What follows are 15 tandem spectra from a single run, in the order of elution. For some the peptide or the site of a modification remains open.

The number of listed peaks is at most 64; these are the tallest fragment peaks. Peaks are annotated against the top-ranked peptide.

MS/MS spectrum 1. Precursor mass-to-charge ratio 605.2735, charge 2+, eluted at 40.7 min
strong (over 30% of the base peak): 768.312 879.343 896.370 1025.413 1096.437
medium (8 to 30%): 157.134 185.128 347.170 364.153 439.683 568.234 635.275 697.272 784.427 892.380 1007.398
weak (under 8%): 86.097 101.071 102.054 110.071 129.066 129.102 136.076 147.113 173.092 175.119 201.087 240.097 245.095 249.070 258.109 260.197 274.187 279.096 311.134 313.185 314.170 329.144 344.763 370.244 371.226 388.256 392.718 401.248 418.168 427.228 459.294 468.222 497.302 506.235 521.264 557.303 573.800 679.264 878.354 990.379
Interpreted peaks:
mz,ion
249.070,y(2)+
568.234,y(4)+
697.272,y(5)+
768.312,y(6)+
896.370,y(7)+
1025.413,y(8)+
185.128,b(2)+
314.170,b(3)+
679.264,y(5)-H2O+
878.354,y(7)-H2O+
879.343,y(7)-NH3+
439.683,y(7)-H2O++
1007.398,y(8)-H2O+
157.134,a(2)+
173.092,internal-AE-CO
201.087,internal-AE
240.097,internal-EQ-H2O
258.109,internal-EQ
279.096,internal-YD
311.134,internal-AEQ-H2O
329.144,internal-AEQ
86.097,L/I immonium
101.071,Q immonium
102.054,E immonium
136.076,Y immonium
Shortlist: {"LAEQAERYDD": "99%"}
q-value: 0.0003; Specificity: one end was not made by the enzyme

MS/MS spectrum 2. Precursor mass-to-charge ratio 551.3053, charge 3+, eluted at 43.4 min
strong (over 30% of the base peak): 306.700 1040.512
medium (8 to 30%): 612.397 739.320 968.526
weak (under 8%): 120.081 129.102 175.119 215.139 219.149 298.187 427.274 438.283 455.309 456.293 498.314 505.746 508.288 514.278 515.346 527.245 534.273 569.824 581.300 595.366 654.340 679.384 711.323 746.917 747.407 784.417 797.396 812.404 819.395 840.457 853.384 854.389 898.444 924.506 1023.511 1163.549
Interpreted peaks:
mz,ion
175.119,y(1)+
515.346,y(4)+
612.397,y(5)+
306.700,y(5)++
569.824,y(10)++
514.278,b(5)+
812.404,b(8)+
1040.512,b(10)+
427.274,y(3)-NH3+
498.314,y(4)-NH3+
595.366,y(5)-NH3+
298.187,y(5)-NH3++
746.917,y(13)-NH3++
438.283,internal-PALR
527.245,internal-PNSID
Shortlist: {"AATNRPNSIDPALRR": "90%"}
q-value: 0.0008; Source protein: Transitional endoplasmic reticulum ATPase (Vcp, Q01853); Specificity: one end was not made by the enzyme

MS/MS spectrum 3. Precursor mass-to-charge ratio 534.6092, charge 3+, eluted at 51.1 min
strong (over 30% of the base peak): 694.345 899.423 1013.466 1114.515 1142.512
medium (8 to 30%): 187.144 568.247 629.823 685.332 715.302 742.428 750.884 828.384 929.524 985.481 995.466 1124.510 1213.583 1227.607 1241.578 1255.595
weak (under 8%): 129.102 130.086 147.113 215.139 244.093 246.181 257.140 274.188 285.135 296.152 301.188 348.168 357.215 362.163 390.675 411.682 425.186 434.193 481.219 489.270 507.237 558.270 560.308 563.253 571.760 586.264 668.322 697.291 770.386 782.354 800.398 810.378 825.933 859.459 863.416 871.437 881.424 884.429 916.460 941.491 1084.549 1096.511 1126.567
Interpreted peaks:
mz,ion
147.113,y(1)+
246.181,y(2)+
489.270,y(4)+
560.308,y(5)+
859.459,y(8)+
629.823,y(11)++
694.345,y(12)++
750.884,y(13)++
215.139,b(2)+
800.398,b(7)+
1227.607,b(11)+
129.102,y(1)-H2O+
130.086,y(1)-NH3+
357.215,y(3)-H2O+
1126.567,y(10)-H2O+
685.332,y(12)-H2O++
1096.511,b(10)-NH3+
187.144,a(2)+
Shortlist: {"TLENERGELANEVK": "99%"}
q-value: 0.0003; Source protein: Myosin-9 (Myh9, Q8VDD5); Specificity: one end was not made by the enzyme

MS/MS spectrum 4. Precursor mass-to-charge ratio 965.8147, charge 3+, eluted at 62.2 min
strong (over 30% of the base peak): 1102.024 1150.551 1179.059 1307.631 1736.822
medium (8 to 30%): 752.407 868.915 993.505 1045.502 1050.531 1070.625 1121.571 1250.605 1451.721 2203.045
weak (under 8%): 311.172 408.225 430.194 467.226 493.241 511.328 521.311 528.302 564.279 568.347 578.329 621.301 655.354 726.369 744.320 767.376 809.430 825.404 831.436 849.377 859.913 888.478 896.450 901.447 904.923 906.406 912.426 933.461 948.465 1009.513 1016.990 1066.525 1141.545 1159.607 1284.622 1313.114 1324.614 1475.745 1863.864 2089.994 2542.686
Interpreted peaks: nothing assigned
Shortlist: none found

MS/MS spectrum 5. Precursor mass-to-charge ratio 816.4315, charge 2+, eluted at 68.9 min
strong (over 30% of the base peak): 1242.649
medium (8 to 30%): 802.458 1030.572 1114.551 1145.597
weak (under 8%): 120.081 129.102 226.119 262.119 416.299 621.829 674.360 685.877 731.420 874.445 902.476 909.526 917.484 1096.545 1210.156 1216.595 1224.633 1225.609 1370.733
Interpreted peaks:
mz,ion
416.299,y(3)+
731.420,y(5)+
802.458,y(6)+
917.484,y(7)+
1030.572,y(8)+
1145.597,y(9)+
1242.649,y(10)+
621.829,y(10)++
1370.733,y(11)+
685.877,y(11)++
262.119,b(2)+
129.102,y(1)-H2O+
1224.633,y(10)-H2O+
120.081,F immonium
Shortlist: {"FNKPDIDAWELRK": "99%"}
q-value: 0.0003; Source protein: Cytochrome c oxidase subunit 5A, mitochondrial (Cox5a, P12787); Specificity: one end was not made by the enzyme

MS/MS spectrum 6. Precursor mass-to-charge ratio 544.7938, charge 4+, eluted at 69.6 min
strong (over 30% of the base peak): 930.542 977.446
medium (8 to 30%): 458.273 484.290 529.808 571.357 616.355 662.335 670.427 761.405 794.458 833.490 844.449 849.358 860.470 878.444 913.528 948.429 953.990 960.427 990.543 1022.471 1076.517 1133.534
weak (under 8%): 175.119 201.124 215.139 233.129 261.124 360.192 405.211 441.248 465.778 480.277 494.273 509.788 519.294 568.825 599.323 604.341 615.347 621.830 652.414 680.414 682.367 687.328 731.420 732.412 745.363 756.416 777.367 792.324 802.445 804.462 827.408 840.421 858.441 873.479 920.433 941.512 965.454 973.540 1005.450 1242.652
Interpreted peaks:
mz,ion
175.119,y(1)+
458.273,y(4)+
571.357,y(5)+
670.427,y(6)+
833.490,y(7)+
930.542,y(8)+
465.778,y(8)++
953.990,y(17)++
441.248,y(4)-NH3+
652.414,y(6)-H2O+
745.363,b(14)-NH3++
360.192,internal-PYV
Shortlist: {"LGVGAYRDDNGKPYVLPSVR": "90%"}
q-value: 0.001; Source protein: Aspartate aminotransferase, mitochondrial (Got2, P05202); Specificity: one end was not made by the enzyme

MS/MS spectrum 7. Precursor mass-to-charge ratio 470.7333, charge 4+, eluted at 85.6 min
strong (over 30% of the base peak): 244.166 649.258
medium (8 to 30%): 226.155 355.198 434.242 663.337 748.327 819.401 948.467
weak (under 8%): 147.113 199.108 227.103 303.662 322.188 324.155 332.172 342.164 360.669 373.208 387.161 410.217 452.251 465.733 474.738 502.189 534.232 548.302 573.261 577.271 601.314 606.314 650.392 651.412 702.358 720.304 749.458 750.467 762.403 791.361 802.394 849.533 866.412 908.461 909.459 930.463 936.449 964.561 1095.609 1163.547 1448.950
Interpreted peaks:
mz,ion
322.188,y(2)+
606.314,y(4)+
303.662,y(4)++
663.337,y(5)+
332.172,y(5)++
762.403,y(6)+
410.217,y(7)++
948.467,y(8)+
474.738,y(8)++
534.232,b(4)+
649.258,b(5)+
748.327,b(6)+
802.394,y(7)-NH3+
930.463,y(8)-H2O+
465.733,y(8)-H2O++
387.161,internal-DRD
502.189,internal-DRDD
Shortlist: {"FDRDDVALEGVGHFFR": "99%"}
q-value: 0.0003; Specificity: one end was not made by the enzyme

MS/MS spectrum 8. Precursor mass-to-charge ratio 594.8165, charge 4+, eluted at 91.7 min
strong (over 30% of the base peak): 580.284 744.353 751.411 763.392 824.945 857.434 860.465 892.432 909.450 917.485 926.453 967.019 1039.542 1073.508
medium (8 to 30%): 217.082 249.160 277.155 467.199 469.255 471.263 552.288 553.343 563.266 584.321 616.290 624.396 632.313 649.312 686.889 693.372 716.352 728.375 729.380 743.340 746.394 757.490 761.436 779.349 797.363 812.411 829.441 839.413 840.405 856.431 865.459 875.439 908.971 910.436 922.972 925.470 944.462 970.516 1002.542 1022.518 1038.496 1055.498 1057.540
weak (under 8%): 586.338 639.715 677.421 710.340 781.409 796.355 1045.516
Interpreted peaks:
mz,ion
584.321,y(5)+
686.889,y(11)++
751.411,y(12)++
824.945,y(13)++
860.465,y(14)++
917.485,y(15)++
967.019,y(16)++
1002.542,y(17)++
469.255,y(4)-H2O+
908.971,y(15)-NH3++
710.340,b(7)-NH3+
Shortlist: {"IEEAVNAFEELVRKYPQSPR picked at isotope +1": "90%"}
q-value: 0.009; Source protein: Aspartyl/asparaginyl beta-hydroxylase (Asph, Q8BSY0)

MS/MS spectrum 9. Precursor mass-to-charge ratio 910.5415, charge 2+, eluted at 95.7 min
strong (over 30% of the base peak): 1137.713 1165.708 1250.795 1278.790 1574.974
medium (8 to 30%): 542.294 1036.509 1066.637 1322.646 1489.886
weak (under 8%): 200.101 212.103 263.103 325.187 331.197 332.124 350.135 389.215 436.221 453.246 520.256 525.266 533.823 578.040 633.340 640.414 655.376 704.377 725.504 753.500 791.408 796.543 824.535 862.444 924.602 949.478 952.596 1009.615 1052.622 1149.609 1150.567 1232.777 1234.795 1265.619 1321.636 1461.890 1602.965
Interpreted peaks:
mz,ion
331.197,y(3)+
542.294,y(5)+
655.376,y(6)+
640.414,b(6)+
753.500,b(7)+
824.535,b(8)+
952.596,b(9)+
1009.615,b(10)+
1066.637,b(11)+
533.823,b(11)++
1165.708,b(12)+
1278.790,b(13)+
1489.886,b(15)+
1602.965,b(16)+
200.101,y(2)-H2O+
525.266,y(5)-NH3+
725.504,a(7)+
796.543,a(8)+
924.602,a(9)+
1137.713,a(12)+
1250.795,a(13)+
1461.890,a(15)+
1574.974,a(16)+
212.103,internal-PN
325.187,internal-LPN
453.246,internal-PNIQ
Shortlist: {"LLGRVTIAQGGVLPNIQA": "99%"}
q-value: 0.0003; Specificity: one end was not made by the enzyme

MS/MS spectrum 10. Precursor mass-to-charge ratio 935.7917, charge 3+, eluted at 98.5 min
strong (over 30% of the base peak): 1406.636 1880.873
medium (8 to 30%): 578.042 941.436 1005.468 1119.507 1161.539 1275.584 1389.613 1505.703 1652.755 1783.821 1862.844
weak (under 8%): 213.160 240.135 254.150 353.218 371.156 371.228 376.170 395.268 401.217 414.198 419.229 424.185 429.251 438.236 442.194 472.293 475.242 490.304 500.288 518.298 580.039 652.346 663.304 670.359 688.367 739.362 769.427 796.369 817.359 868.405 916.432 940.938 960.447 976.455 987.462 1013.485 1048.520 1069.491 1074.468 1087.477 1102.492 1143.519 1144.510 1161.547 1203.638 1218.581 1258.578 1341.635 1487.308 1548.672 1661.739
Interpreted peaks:
mz,ion
739.362,y(6)+
868.405,y(7)+
1005.468,y(8)+
1119.507,y(9)+
1218.581,y(10)+
1275.584,y(11)+
1406.636,y(12)+
1505.703,y(13)+
1652.755,y(14)+
1783.821,y(15)+
1880.873,y(16)+
940.938,y(16)++
976.455,y(17)++
1069.491,y(19)++
1161.539,y(21)++
213.160,b(2)+
987.462,y(8)-H2O+
1102.492,y(9)-NH3+
1258.578,y(11)-NH3+
1389.613,y(12)-NH3+
1862.844,y(16)-H2O+
395.268,b(4)-H2O+
371.156,internal-PSAD
376.170,internal-PMF
442.194,internal-PSADA
663.304,internal-PMFVMG
Shortlist: {"VIISAPSADAPMFVMGVNHEKYDNSL": "99%"}
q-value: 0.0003; Specificity: one end was not made by the enzyme

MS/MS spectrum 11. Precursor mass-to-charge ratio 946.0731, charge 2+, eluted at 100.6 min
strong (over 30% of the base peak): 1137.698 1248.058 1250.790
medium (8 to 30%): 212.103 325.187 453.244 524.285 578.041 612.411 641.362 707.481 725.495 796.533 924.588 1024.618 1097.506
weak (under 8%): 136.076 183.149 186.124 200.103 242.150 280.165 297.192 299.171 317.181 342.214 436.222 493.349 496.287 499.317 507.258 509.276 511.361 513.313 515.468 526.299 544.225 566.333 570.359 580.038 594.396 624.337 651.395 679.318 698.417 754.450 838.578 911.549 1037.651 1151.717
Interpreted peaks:
mz,ion
317.181,y(3)+
641.362,y(6)+
754.450,y(7)+
511.361,b(5)+
612.411,b(6)+
725.495,b(7)+
796.533,b(8)+
924.588,b(9)+
1137.698,b(12)+
1250.790,b(13)+
299.171,y(3)-H2O+
624.337,y(6)-NH3+
493.349,b(5)-H2O+
594.396,b(6)-H2O+
707.481,b(7)-H2O+
186.124,internal-GK
200.103,internal-AQ
212.103,internal-PN
242.150,internal-IQ
325.187,internal-LPN
453.244,internal-PNIQ
524.285,internal-PNIQA
Shortlist: {"LLGKVTIAQGGVLPNIQAV": "90%"}
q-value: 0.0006; Specificity: one end was not made by the enzyme

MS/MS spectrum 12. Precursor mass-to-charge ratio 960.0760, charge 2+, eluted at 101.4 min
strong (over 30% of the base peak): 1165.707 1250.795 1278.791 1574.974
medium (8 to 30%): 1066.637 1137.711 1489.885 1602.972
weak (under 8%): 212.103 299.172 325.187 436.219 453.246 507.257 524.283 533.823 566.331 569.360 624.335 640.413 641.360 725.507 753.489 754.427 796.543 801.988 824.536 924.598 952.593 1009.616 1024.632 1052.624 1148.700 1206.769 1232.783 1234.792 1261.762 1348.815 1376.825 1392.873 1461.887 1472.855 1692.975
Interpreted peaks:
mz,ion
641.360,y(6)+
1692.975,y(17)+
640.413,b(6)+
824.536,b(8)+
952.593,b(9)+
1009.616,b(10)+
1066.637,b(11)+
533.823,b(11)++
1165.707,b(12)+
1278.791,b(13)+
1489.885,b(15)+
1602.972,b(16)+
801.988,b(16)++
299.172,y(3)-H2O+
624.335,y(6)-NH3+
1261.762,b(13)-NH3+
1472.855,b(15)-NH3+
796.543,a(8)+
924.598,a(9)+
1137.711,a(12)+
1250.795,a(13)+
1461.887,a(15)+
1574.974,a(16)+
212.103,internal-PN
325.187,internal-LPN
453.246,internal-PNIQ
524.283,internal-PNIQA
Shortlist: {"LLGRVTIAQGGVLPNIQAV": "99%"}
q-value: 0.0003; Specificity: one end was not made by the enzyme

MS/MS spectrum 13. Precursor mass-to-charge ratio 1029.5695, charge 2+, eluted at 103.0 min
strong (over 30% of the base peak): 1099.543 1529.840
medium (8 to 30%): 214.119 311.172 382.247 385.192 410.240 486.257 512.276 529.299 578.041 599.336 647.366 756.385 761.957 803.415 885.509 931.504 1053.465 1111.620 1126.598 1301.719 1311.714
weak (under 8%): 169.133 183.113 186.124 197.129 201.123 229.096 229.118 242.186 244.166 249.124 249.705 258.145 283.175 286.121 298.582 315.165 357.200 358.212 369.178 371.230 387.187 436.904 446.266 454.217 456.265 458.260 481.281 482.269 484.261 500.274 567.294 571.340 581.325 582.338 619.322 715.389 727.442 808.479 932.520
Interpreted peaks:
mz,ion
529.299,y(5)+
229.118,b(2)+
387.187,b(4)+
486.257,b(5)+
599.336,b(6)+
727.442,b(7)+
1111.620,b(11)+
1529.840,b(15)+
315.165,y(3)-H2O+
512.276,y(5)-NH3+
369.178,b(4)-H2O+
581.325,b(6)-H2O+
647.366,b(13)-H2O++
201.123,a(2)+
458.260,a(5)+
258.145,internal-TGV
283.175,internal-KPG
286.121,internal-PGM
311.172,internal-PVN
371.230,internal-TGVL
385.192,internal-PGMV
410.240,internal-PVNV
484.261,internal-PGMVV
Shortlist: {"VETGVLKPGMVVTFAPVNVT": "90%"}
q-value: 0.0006; Source protein: Elongation factor 1-alpha 1 (Eef1a1, P10126); Specificity: one end was not made by the enzyme

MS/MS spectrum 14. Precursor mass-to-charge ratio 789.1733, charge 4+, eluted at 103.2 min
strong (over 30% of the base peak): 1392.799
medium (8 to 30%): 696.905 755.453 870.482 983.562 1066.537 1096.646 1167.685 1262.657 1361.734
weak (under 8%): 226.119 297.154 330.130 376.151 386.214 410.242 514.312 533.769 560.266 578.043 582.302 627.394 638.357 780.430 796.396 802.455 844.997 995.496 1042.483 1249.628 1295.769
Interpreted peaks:
mz,ion
386.214,y(4)+
514.312,y(5)+
627.394,y(6)+
755.453,y(7)+
870.482,y(8)+
983.562,y(9)+
1096.646,y(10)+
1167.685,y(11)+
1392.799,y(13)+
696.905,y(13)++
330.130,b(3)+
226.119,internal-PQ
297.154,internal-PQA
376.151,internal-PYD
410.242,internal-PQAL
Shortlist: {"AEEAPYDAIHVGAAAPVVPQALIDQLKPGGR": "90%"}
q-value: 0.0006; Source protein: Protein-L-isoaspartate(D-aspartate) O-methyltransferase (Pcmt1, P23506); Specificity: one end was not made by the enzyme

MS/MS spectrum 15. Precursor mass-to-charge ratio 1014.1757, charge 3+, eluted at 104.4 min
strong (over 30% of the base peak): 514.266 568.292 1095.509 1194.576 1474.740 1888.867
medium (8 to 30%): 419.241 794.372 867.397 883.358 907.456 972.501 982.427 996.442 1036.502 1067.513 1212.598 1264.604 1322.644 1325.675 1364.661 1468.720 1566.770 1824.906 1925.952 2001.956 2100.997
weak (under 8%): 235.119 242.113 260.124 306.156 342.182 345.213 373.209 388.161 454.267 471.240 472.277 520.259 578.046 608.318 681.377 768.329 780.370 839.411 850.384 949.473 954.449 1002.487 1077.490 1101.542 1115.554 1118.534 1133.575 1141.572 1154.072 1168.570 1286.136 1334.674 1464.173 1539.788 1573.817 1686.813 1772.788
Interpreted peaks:
mz,ion
471.240,y(4)+
568.292,y(5)+
681.377,y(6)+
972.501,y(9)+
1101.542,y(10)+
1264.604,y(11)+
1474.740,y(13)+
1573.817,y(14)+
1824.906,y(16)+
1925.952,y(17)+
1334.674,y(25)++
260.124,b(3)+
373.209,b(4)+
472.277,b(5)+
1115.554,b(12)+
1566.770,b(16)+
242.113,b(3)-H2O+
454.267,b(5)-H2O+
345.213,a(4)+
306.156,internal-PHA
419.241,internal-ALPH
Shortlist: {"TTGIVLDSGDGVTHNVPIYEGYALPHAIM": "90%"}
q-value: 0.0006; Specificity: one end was not made by the enzyme

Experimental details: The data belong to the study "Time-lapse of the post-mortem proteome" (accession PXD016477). This one is from Mus musculus. Experimental condition: strain: CBB6F1; material: mandible (dentary); genotype: wild type; treatment: post-mortem at 21 °C; time: 24 h post-mortem. The digest was prepared with trypsin. Measurements were performed with Q Exactive as the instrument.